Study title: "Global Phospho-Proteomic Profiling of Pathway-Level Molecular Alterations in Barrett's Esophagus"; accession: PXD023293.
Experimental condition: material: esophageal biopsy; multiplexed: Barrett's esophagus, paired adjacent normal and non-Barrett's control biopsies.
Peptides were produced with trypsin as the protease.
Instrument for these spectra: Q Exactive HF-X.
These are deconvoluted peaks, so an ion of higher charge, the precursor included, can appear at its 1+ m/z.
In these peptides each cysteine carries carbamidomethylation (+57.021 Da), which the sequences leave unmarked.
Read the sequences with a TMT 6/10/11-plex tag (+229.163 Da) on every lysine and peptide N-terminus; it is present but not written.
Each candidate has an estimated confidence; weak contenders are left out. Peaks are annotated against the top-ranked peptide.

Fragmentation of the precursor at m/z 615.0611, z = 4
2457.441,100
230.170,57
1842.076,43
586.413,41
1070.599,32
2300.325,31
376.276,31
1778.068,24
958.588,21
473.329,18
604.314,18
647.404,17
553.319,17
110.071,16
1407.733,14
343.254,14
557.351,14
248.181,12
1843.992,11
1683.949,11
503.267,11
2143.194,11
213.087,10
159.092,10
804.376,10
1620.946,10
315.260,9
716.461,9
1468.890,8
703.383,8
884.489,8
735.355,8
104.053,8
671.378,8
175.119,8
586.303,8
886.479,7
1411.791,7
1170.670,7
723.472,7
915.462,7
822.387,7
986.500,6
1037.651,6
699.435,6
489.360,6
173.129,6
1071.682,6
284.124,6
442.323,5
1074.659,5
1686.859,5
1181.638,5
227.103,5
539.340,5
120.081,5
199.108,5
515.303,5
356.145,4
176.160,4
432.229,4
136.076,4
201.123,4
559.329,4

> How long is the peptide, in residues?
Peptide length = 18 residues.

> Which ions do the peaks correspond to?
376.276 y1 +K; 489.360 y2 +I; 586.413 y3 +P; 723.472 y4 +H; 1181.638 y8; 1407.733 y10 +PE; 432.229 b2 +DS; 503.267 b3 +A; 604.314 b4 +T; 735.355 b5 +M; 822.387 b6 +S; 586.303 b4-18; 804.376 b6-18; 356.145 int(PEE); 104.053 imm. M; 110.071 imm. H; 230.170 intact tag

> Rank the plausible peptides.
DSATMSLDPEEEAEHPIK 0.99

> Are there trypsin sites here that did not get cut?
None.

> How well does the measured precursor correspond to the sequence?
By calculation the m/z is 615.0609, which means an error of +0.3 ppm.